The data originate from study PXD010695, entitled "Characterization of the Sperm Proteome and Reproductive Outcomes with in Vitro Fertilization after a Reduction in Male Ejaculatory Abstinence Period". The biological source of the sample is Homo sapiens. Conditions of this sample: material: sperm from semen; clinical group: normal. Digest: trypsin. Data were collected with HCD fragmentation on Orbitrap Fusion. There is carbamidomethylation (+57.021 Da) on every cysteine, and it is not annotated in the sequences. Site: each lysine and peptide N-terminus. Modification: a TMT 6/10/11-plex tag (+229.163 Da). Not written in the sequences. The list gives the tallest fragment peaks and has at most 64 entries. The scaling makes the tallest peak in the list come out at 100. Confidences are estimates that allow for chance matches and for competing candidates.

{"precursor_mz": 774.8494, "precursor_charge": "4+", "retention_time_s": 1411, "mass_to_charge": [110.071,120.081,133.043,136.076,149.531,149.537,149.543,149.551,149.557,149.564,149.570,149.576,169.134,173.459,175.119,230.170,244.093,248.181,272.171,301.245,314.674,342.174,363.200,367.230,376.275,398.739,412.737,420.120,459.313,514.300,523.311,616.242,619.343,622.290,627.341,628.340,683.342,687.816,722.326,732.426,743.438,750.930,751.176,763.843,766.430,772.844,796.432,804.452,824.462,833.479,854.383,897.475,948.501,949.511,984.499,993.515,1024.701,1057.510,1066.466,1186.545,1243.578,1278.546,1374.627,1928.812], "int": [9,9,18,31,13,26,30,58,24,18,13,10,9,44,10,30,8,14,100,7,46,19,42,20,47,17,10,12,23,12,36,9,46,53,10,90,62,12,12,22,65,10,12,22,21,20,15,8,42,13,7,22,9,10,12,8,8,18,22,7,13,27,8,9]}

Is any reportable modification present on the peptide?
Yes, it is modified: oxidation on M21.

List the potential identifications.
HFNPVCGSDMSTYANECTLCM(ox)K
Reliability: confident
Runners-up: none close

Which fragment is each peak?
110.071 [H immonium] | 120.081 [F immonium] | 133.043 [C(cam) immonium] | 136.076 [Y immonium] | 230.170 [cleaved tag] | 244.093 [int. NE] | 314.674 [b3^2+] | 342.174 [y3^2+] | 363.200 [b4^2+] | 367.230 [b1] | 376.275 [y1] | 412.737 [b5^2+] | 420.120 [int. CGSD] | 459.313 [y2-64] | 514.300 [b2] | 523.311 [y2] | 616.242 [int. PVCGSD] | 619.343 [y3-64] | 622.290 [b9^2+] | 628.340 [b3] | 683.342 [y3] | 687.816 [b10^2+] | 722.326 [b11-18^2+] | 732.426 [y4-64] | 772.844 [b12-18^2+] | 796.432 [y4] | 824.462 [b5] | 833.479 [y5-64] | 854.383 [b13-18^2+] | 897.475 [y5] | 984.499 [b6] | 1057.510 [y6] | 1186.545 [y7] | 1243.578 [b9] | 1278.546 [b20-18^2+] | 1374.627 [b10]